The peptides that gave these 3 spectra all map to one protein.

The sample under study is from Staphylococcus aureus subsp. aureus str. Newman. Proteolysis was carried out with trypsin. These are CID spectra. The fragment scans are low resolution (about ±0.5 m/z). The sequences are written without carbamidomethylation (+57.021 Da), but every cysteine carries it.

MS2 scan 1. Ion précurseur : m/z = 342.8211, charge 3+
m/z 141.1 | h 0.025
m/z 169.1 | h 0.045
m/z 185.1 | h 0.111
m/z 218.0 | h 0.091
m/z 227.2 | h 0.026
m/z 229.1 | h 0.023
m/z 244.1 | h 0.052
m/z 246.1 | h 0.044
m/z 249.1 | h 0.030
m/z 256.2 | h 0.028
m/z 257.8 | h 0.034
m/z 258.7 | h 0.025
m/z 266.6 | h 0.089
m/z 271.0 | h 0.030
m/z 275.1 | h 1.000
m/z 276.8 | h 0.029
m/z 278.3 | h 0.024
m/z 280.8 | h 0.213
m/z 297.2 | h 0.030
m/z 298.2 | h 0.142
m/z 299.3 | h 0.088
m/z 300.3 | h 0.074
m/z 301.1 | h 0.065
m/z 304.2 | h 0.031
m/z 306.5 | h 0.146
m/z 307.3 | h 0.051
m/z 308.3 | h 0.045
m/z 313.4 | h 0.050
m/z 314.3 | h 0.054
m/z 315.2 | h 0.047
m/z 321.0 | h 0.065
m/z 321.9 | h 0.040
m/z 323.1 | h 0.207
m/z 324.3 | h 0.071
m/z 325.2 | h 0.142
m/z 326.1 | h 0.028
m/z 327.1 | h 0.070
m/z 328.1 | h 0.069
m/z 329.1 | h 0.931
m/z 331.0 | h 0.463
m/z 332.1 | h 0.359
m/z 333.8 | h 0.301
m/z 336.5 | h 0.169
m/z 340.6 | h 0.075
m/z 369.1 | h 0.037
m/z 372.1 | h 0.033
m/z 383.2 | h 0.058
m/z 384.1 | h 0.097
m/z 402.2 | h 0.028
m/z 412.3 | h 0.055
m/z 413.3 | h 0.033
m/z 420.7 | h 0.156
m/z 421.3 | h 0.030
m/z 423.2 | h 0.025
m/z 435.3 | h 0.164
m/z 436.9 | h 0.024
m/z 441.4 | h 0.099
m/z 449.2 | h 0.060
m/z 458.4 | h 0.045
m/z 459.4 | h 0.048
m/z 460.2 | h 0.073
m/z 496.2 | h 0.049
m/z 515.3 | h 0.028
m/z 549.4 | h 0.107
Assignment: EGCMNHLR[Label:13C(6)15N(4)] [almost certain, 99%]
Fragment assignments: {"y1": 185.1, "y2": 298.2, "y3": 435.3, "y4": 549.4, "y4++": 275.1, "y6++": 420.7, "b3-H2O": 329.1}

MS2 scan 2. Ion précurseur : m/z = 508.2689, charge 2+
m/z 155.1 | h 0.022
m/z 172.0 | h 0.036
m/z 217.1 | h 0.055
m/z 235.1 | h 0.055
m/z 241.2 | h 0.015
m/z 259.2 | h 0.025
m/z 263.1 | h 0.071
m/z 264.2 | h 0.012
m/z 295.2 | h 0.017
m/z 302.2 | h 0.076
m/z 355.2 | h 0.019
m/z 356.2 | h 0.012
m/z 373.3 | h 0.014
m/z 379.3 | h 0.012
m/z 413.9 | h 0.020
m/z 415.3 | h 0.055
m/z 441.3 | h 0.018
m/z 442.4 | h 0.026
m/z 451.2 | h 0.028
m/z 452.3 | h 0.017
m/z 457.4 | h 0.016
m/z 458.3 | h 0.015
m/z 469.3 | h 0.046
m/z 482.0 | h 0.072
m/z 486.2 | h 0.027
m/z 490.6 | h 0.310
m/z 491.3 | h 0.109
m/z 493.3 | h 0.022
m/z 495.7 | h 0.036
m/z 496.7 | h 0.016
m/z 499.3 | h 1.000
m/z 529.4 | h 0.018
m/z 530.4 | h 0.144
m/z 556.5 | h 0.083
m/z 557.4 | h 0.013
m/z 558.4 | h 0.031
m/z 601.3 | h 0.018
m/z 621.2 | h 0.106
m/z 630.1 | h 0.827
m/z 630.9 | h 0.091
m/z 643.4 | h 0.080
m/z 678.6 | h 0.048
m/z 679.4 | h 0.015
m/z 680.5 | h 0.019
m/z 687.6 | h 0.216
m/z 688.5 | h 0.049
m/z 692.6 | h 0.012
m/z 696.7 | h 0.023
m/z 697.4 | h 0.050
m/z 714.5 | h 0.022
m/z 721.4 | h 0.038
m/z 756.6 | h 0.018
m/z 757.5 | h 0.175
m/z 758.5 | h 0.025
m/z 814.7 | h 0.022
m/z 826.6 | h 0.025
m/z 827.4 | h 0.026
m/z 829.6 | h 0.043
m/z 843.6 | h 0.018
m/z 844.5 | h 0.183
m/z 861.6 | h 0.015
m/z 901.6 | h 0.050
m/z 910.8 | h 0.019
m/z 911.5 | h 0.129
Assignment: NGSNLDLFK[Label:13C(6)15N(2)] [almost certain, 99%]
Fragment assignments: {"y2": 302.2, "y3": 415.3, "y4": 530.4, "y5": 643.4, "y6": 757.5, "y7": 844.5, "y8": 901.6, "b2": 172.0, "b3": 259.2, "b5": 486.2, "b6": 601.3, "b7": 714.5, "y7-H2O": 826.6, "y7-NH3": 827.4, "b5-NH3": 469.3, "b7-NH3": 697.4, "parent-H2O++": 499.3, "y6 isotope": 758.5}

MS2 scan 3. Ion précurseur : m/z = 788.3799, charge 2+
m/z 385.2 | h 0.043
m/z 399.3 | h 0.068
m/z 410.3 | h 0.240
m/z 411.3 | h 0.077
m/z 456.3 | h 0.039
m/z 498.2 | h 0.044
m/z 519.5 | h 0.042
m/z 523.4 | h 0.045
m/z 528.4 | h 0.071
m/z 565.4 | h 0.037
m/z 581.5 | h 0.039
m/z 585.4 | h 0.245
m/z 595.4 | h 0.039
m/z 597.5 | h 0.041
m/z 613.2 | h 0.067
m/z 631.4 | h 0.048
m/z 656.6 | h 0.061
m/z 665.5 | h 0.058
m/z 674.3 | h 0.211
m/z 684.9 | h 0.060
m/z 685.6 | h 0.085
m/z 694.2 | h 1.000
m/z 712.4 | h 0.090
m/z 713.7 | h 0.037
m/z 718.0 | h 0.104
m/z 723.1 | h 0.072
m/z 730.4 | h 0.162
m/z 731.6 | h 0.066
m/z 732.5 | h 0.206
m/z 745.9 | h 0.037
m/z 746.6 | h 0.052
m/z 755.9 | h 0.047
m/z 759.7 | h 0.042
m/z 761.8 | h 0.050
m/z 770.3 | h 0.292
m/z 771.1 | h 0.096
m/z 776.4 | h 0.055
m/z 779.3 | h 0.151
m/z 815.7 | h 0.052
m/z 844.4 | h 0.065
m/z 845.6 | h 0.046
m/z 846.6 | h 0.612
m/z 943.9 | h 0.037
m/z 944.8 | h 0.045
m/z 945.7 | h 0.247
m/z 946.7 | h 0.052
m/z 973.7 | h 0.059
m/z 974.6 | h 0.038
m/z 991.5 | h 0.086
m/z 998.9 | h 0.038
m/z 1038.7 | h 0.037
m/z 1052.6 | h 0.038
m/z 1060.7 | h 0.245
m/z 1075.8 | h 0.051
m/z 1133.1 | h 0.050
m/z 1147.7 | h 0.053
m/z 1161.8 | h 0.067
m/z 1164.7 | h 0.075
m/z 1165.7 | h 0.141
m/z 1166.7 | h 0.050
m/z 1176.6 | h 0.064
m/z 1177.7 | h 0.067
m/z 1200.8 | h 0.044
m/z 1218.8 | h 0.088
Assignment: IDEGTDVNFGELTR[Label:13C(6)15N(4)] [almost certain, 99%]
Fragment assignments: {"y3": 399.3, "y4": 528.4, "y5": 585.4, "y6": 732.5, "y7": 846.6, "y8": 945.7, "y9": 1060.7, "y10": 1161.8, "y11": 1218.8, "b6": 631.4, "b7": 730.4, "b8": 844.4, "b9": 991.5, "b11": 1177.7, "y11-H2O": 1200.8, "b7-H2O": 712.4, "parent-H2O++": 779.3, "b8 isotope": 845.6, "y8 isotope": 946.7}

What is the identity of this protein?
Probable malate:quinone oxidoreductase 2 (mqo2, P65424).

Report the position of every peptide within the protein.
IDEGTDVNFGELTR (176-189), NGSNLDLFK (330-338), EGCMNHLR (371-378).

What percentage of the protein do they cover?
They cover 6% of the protein, 31 of its 498 residues.